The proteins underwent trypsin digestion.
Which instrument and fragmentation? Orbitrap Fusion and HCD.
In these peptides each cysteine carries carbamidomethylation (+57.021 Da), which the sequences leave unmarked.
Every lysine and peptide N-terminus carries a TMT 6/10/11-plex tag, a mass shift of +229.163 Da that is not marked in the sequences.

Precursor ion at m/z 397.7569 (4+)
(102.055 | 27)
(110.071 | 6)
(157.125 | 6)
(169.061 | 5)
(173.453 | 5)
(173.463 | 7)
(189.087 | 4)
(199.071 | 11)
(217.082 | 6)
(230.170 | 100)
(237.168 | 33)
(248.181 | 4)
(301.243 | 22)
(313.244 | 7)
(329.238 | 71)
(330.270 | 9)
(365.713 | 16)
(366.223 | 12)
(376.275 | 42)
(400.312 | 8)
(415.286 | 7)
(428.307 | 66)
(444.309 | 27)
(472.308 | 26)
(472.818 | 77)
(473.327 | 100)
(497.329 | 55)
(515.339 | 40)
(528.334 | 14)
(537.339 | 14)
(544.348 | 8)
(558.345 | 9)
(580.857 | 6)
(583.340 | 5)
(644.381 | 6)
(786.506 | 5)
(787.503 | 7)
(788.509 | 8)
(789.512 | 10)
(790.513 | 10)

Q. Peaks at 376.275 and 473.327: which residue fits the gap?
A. A residue mass of 97.053, that of proline (P), matches the observed gap of 97.052.

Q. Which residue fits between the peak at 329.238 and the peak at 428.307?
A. The interval measures 99.069 and matches valine (V), residue mass 99.068.

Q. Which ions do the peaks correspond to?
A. 102.055 [Imm-E], 189.087 [internal SE-CO], 199.071 [internal SE-H2O], 217.082 [internal SE], 230.170 [whole tag], 237.168 [y2 2+], 301.243 [a1], 329.238 [b1], 376.275 [y1], 400.312 [a2], 415.286 [internal GK], 428.307 [b2], 444.309 [y4 2+], 472.308 [internal GGK], 472.818 [y5 2+], 473.327 [y2], 497.329 [b3-H2O], 515.339 [b3], 528.334 [y6-H2O 2+], 537.339 [y6 2+], 558.345 [b7 2+], 580.857 [y7 2+], 644.381 [b4]

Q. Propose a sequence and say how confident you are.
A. VVSEGGKPK
Estimated probability: 0.99
Could also be: -

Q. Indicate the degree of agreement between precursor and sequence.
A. The mass error is +1.3 ppm, as the calculated m/z is 397.7564.

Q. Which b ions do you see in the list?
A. b1, b2, b3, b4 and b7.

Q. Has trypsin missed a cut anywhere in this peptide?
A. Zero missed sites.